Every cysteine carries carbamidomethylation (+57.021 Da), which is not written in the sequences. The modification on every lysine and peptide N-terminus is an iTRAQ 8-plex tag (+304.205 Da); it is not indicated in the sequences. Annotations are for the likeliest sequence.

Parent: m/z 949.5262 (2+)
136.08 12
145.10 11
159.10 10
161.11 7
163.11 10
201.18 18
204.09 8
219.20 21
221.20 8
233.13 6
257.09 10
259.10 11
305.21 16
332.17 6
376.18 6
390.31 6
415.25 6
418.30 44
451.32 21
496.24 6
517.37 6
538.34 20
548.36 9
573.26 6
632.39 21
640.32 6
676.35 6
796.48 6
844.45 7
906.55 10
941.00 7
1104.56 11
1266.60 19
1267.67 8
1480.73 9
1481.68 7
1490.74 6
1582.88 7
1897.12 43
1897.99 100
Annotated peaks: 451.32 y1 | 538.34 y2 | 1480.73 y9 | 418.30 b1 | 517.37 b2 | 632.39 b3 | 390.31 a1 | 941.00 p-NH3(2+) | 136.08 Y immonium
Possible identities:
1) IVDYWTYDSK (very strong, 99%)
Precursor mass error: +15.6 ppm | Bonds covered: 5 of 9 | Precursor neutral mass: 1897.038 Da | Stretches of unproven order: Y4-D8

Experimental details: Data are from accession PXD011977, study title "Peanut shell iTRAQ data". Derived from Arachis hypogaea. Conditions of this sample: run type: fraction series; material: shell; extract: high-pH reversed-phase peptide fraction; itraq channels: mixed treatment conditions. Digestion enzyme: trypsin. Mass spectrometer: TripleTOF 5600.